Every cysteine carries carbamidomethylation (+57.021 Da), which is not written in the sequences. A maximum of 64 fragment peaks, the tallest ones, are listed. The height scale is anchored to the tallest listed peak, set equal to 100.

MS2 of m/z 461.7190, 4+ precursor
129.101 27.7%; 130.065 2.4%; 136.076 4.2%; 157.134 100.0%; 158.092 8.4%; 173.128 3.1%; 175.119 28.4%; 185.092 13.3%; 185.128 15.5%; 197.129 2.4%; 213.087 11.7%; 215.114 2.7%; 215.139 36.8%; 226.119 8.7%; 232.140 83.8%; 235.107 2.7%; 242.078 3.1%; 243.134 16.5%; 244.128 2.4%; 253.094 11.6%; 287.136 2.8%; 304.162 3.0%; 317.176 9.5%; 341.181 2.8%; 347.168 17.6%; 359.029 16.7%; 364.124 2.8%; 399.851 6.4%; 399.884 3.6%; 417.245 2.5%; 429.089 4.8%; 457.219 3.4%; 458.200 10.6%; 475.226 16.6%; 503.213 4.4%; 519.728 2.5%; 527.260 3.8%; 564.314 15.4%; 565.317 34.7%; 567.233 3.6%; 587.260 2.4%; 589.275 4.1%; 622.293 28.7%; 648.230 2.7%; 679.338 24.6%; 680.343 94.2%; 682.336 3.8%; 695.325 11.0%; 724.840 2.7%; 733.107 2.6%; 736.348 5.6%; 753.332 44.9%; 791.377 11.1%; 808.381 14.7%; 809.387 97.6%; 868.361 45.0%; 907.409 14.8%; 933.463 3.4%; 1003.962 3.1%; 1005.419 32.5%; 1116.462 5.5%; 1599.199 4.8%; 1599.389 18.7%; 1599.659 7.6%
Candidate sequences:
* ALPDKWQHDMFQDGR	99%
Modifications: none | Calculated monoisotopic mass: 1842.8472 Da | Matched intensity: 47% | Backbone bonds with an ion: 9 of 14 | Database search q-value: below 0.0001 | Observed mass: 1842.847 Da
Labelled peaks: a2 at 157.13, y1-NH3 at 158.09, y1 at 175.12, PD-CO internal at 185.09, b2 at 185.13, PD internal at 213.09, y2-NH3 at 215.11, y2 at 232.14, DK internal at 244.13, HD internal at 253.09, PDK internal at 341.18, y3 at 347.17, b11 3+ at 457.22, y4-NH3 at 458.20, y4 at 475.23, y8 2+ at 503.21, PDKW internal at 527.26, WQHD internal at 567.23, y5 at 622.29, y6 at 753.33, y7 at 868.36, y8 at 1005.42

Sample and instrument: The sample derives from Schistosoma mansoni. Sample conditions: material: esophageal fragment; time: adult, 45 days after mouse infection. Cleaved with trypsin.